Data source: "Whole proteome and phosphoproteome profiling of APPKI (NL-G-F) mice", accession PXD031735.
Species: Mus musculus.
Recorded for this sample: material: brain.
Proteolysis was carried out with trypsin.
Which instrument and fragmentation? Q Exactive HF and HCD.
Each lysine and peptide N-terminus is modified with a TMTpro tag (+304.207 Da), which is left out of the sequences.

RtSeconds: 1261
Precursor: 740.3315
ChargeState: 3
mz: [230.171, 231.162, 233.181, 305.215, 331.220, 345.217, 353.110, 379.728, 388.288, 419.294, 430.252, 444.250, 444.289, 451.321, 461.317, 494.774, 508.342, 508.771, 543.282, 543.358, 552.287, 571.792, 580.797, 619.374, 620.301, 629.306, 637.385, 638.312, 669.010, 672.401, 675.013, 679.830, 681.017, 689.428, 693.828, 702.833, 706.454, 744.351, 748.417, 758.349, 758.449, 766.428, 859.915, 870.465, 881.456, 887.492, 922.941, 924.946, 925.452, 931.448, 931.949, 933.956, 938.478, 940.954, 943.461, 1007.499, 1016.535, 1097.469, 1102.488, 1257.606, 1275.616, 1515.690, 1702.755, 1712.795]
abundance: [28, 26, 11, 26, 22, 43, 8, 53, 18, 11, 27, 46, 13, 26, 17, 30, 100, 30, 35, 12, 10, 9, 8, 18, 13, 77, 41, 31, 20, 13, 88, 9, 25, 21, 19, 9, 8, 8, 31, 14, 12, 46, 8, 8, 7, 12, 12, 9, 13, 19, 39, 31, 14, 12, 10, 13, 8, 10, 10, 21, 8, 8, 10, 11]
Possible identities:
1) RVES[+79.9663]EES[+79.9663]GDEEGK (secure)
Explained intensity: 44%; Backbone bonds with an ion: 8 of 12; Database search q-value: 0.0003; Precursor neutral mass: 2217.973 Da
Matched peaks: 451.321 (y1) | 508.342 (y2) | 637.385 (y3) | 766.428 (y4) | 881.456 (y5) | 938.478 (y6) | 461.317 (b1) | 231.162 (b1^2+) | 689.428 (b3) | 345.217 (b3^2+) | 619.374 (y3-H2O) | 748.417 (y4-H2O) | 1007.499 (y7-H3PO4) | 543.358 (b2-NH3) | 672.401 (b3-NH3) | 758.449 (b4-H3PO4) | 379.728 (b4-H3PO4^2+) | 887.492 (b5-H3PO4) | 444.250 (b5-H3PO4^2+) | 1016.535 (b6-H3PO4) | 508.771 (b6-H3PO4^2+) | 305.215 (intact tag)